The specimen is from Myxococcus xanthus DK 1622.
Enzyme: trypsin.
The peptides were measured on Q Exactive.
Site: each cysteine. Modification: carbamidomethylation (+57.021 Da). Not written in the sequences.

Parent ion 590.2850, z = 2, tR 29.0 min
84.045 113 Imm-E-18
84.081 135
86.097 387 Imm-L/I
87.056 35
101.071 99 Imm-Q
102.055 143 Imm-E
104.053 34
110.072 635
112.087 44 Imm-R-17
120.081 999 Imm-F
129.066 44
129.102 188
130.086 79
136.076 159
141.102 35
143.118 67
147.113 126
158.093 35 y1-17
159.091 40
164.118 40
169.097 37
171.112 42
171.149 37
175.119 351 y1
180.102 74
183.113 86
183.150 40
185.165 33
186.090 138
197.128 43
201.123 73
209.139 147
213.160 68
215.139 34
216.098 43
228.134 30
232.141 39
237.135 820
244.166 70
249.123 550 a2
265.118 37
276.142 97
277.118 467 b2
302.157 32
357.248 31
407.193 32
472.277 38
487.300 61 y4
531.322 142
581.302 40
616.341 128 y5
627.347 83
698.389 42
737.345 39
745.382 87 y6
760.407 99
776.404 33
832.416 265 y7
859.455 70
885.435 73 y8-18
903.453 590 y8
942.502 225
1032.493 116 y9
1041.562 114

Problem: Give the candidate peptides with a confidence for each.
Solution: FEASEEQALR
Certainty: 0.99

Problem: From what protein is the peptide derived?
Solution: ACP synthase (MXAN_4885, Q1D2T1), residues 59 to 68.

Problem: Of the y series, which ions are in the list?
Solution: y1, y4, y5, y6, y7, y8 and y9.

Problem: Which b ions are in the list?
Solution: b2.